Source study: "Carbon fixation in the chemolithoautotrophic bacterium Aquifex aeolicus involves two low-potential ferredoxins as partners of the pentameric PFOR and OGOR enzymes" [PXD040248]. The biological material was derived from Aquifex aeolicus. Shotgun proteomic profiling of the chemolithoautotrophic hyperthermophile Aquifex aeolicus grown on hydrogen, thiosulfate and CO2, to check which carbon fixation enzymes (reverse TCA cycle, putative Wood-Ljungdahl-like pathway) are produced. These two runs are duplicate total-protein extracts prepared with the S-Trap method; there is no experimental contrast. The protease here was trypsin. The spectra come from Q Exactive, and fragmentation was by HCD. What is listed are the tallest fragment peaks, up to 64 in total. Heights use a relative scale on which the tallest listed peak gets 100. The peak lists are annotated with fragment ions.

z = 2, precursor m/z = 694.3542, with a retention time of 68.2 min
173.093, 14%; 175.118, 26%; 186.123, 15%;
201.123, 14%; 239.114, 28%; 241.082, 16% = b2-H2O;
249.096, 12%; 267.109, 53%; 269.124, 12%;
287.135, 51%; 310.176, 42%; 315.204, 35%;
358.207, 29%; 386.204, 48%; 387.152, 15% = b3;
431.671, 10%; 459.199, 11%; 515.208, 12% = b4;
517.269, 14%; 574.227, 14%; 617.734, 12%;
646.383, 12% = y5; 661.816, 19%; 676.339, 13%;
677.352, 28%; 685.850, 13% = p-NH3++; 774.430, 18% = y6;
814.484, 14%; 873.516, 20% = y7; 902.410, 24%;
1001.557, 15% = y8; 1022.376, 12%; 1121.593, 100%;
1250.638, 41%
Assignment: [Acetyl]-SEQQVQELEKK [highly likely]
Modified residues: acetylation on the N-terminus; Precursor error: -3.8 ppm; Share of listed intensity explained: 15%; Bonds covered: 4 of 10; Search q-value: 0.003; From protein: Transcription termination/antitermination protein NusG (nusG, O67757)